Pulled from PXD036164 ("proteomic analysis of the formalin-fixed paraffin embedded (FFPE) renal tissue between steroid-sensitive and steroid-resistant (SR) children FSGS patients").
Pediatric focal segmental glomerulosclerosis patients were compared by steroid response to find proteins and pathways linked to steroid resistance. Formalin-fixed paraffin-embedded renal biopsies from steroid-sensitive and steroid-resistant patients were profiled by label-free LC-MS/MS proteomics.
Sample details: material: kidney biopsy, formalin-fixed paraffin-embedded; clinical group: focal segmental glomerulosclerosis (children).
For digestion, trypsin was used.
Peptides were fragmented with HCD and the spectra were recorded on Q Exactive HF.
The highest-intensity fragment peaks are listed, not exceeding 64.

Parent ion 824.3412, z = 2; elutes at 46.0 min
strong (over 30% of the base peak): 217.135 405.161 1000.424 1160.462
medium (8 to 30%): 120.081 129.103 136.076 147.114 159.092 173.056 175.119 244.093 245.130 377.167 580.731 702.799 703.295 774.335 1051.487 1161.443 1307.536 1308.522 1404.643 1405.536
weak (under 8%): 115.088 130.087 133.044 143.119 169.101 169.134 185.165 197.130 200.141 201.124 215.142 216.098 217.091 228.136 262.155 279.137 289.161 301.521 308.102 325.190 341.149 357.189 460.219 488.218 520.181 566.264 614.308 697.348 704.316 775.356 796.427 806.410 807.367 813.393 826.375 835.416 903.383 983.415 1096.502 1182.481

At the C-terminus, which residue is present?
R, arginine.

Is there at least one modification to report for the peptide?
Yes. Modification(s): carbamidomethylation on C6 and carbamidomethylation on C9.

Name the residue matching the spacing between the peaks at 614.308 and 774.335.
They sit 160.027 apart, and that matches cysteine (C) with carbamidomethylation (residue mass 160.031).

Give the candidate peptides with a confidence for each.
DGAPFC(+57.02)PEC(+57.02)YFER
Probability correct: 0.99

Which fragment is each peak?
y1 +R	175.119
y4 +YFE	614.308
y5 +C(+57.02)	774.335
y6 +E	903.383
y7 +P	1000.424
y8 +C(+57.02)	1160.462
y8^2	580.731
y9 +F	1307.536
y10^2 +P	702.799
b2 +DG	173.056
b3 +A	244.093
b4 +P	341.149
b5 +F	488.218
y7-17	983.415
a3	216.098
int. AP	169.101
int. PF-28	217.135
int. PF	245.130
int. PFC(+57.02)	405.161
imm. F	120.081
imm. C(cam)	133.044
imm. Y	136.076
y10^2 isotope	703.295

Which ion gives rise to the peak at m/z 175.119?
The peak at m/z 175.119 comes from y1, that is, the last residue (R), charge 1+.